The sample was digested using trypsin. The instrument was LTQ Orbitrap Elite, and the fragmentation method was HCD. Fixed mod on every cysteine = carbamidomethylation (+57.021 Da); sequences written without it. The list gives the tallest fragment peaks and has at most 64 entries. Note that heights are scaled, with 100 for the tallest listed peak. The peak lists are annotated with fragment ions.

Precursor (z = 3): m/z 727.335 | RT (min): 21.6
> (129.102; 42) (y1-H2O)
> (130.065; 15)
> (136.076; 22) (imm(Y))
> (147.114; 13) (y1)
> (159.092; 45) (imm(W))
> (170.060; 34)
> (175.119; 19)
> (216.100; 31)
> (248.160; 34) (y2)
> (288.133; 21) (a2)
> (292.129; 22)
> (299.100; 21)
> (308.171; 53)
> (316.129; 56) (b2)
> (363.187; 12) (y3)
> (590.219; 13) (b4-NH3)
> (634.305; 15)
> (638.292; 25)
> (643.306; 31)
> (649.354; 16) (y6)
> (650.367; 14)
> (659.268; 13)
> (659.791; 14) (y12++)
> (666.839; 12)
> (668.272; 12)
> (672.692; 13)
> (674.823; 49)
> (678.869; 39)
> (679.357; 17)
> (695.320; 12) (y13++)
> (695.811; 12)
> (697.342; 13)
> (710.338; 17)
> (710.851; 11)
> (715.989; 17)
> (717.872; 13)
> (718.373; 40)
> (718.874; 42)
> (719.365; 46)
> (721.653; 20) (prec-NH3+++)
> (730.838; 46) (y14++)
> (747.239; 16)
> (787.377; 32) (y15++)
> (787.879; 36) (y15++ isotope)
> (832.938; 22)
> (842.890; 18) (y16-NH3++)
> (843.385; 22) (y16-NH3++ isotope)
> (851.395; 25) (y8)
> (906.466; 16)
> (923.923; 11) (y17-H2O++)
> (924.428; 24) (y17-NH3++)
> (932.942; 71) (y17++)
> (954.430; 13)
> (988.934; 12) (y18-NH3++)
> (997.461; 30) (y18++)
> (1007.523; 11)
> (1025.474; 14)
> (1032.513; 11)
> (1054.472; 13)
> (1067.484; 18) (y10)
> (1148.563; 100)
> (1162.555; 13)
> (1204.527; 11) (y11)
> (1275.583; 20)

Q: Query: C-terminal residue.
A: Residue: lysine (K).

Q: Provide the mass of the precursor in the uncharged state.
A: The calculation (m/z − 1.00728) × 3 returns 2178.983 Da.

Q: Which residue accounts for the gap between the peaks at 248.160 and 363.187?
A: The separation is 115.027, consistent with aspartate (D) at residue mass 115.027.

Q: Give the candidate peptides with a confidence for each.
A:
1. WEYQIAANHSESDGTKDTK 99%

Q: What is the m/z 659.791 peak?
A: The ion at m/z 659.791 is y12++, corresponding to the last 12 residues (NHSESDGTKDTK), charge 2+.

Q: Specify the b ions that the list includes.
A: b2.